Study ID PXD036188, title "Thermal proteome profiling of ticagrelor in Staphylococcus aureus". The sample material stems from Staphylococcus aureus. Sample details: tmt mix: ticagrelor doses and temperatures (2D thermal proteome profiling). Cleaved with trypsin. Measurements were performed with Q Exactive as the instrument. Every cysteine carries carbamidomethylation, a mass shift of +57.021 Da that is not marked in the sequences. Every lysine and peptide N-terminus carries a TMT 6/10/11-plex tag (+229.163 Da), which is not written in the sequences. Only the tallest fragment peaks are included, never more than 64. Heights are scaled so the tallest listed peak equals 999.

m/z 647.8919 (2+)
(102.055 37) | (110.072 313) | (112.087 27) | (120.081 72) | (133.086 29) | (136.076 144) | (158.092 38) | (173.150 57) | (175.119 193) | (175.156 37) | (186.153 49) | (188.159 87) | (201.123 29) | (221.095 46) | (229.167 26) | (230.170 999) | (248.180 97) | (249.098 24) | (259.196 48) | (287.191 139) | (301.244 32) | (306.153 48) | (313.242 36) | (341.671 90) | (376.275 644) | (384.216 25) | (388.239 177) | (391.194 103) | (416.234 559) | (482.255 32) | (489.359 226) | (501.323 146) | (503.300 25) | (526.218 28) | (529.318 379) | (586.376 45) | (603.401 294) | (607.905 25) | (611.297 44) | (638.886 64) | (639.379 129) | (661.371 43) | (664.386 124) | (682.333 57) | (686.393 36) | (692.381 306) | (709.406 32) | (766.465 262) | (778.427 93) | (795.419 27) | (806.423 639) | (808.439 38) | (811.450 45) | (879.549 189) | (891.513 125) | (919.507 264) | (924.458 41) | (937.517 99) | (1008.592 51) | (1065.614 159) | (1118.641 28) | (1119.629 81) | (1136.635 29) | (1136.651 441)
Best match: GELYNIK
Chance of being right: 0.99
Elemental formula: C54[13C]8H101N11[15N]2O16
Mass error: -0.5 ppm
Intensity explained: 70%
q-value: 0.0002
Order not fixed by the main ion series: none
Peak annotations: E immonium (102.06) | Y immonium (136.08) | tag ion (230.17) | a_1 (259.20) | b_1 (287.19) | y_1 (376.28) | a_2 (388.24) | int(LYN) (391.19) | b_2 (416.23) | y_2 (489.36) | a_3 (501.32) | b_3 (529.32) | y_3-NH3 (586.38) | y_3 (603.40) | prec-H2O^2 (638.89) | prec-NH3^2 (639.38) | a_4 (664.39) | b_4 (692.38) | y_4 (766.47) | a_5 (778.43) | b_5 (806.42) | y_5 (879.55) | a_6 (891.51) | b_6 (919.51) | y_6 (1008.59)